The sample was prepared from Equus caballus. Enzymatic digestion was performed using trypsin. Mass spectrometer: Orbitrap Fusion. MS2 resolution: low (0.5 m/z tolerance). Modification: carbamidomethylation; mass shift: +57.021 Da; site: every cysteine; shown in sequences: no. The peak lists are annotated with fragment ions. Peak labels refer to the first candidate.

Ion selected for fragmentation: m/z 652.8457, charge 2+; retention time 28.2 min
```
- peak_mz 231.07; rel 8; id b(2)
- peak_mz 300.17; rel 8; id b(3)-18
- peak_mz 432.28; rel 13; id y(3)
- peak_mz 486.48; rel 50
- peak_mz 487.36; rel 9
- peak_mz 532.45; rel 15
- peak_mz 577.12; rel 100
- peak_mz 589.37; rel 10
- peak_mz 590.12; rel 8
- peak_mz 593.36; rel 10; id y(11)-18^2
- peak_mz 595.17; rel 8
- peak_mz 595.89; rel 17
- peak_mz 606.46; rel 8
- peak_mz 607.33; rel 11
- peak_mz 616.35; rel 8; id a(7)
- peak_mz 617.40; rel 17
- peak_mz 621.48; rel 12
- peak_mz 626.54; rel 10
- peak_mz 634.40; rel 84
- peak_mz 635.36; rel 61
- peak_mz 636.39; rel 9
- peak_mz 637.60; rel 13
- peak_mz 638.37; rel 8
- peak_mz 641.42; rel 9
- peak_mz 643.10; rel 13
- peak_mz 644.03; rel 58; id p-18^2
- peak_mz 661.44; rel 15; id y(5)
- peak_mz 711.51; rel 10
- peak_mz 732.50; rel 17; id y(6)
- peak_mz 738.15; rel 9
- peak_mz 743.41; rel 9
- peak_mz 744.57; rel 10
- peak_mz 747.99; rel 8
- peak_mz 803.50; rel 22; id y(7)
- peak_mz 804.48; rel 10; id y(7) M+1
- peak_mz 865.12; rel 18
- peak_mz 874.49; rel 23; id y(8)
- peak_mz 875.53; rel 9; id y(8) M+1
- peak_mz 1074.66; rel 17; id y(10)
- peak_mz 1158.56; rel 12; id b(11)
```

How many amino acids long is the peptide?
Its length is 12 residues.

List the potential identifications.
1) TESIAAATQWVK (secure, 99%)